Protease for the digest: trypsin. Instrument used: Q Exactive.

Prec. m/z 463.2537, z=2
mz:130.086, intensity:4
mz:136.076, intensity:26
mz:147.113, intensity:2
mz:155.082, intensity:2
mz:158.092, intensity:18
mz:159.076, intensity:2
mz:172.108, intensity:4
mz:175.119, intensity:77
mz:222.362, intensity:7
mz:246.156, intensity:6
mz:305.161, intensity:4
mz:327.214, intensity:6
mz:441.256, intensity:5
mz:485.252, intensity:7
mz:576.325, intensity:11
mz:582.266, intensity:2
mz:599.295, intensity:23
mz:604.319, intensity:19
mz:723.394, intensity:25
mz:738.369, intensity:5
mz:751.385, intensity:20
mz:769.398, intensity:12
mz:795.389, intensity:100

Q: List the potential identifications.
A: IGRNYFR [95%]

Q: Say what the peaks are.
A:
m/z 175.119: y1+
m/z 485.252: y3+
m/z 599.295: y4+
m/z 327.214: b3+
m/z 441.256: b4+
m/z 604.319: b5+
m/z 751.385: b6+
m/z 158.092: y1-NH3+
m/z 305.161: y2-NH3+
m/z 582.266: y4-NH3+
m/z 738.369: y5-NH3+
m/z 795.389: y6-NH3+
m/z 576.325: a5+
m/z 723.394: a6+
m/z 136.076: imm Y

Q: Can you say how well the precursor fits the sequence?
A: The calculated value is m/z 463.2538, and the resulting error is -0.1 ppm.

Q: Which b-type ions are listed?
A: b3, b4, b5 and b6.

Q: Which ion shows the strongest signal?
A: The peak at m/z 795.389 is y6-NH3+: the last 6 residues (GRNYFR), charge 1+ after loss of ammonia.